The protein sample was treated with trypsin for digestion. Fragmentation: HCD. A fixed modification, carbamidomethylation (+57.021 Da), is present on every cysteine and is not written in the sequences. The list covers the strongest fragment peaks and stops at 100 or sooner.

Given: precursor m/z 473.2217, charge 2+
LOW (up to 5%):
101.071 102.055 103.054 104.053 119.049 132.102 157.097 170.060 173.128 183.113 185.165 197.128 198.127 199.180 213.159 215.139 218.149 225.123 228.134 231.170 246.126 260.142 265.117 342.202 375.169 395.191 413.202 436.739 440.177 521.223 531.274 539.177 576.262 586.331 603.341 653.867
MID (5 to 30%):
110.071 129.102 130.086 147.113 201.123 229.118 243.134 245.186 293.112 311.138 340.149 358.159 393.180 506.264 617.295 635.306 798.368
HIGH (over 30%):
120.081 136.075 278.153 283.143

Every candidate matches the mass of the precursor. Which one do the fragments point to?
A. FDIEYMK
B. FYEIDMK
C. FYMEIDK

B fits best. b and y ions matched in the spectrum: 3 for A, 8 for B and 4 for C.

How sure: near certain
Fragment annotation:
F immonium: 120.081
Y immonium: 136.075
a2: 283.143
y2: 278.153
y5: 635.306
y6: 798.368
y1-H2O: 129.102
y1: 147.113
int(ID): 229.118
y3: 393.180
y4: 506.264
int(EID-H2O): 340.149
int(EID): 358.159
int(YE): 293.112
y5-H2O: 617.295
b2: 311.138
y1-NH3: 130.086
int(EI): 243.134
int(ID-CO): 201.123
int(EI-CO): 215.139
int(YEID): 521.223
int(YE-CO): 265.117
M immonium: 104.053
y2-H2O: 260.142
int(EI-H2O): 225.123
E immonium: 102.055
b3: 440.177
y3-H2O: 375.169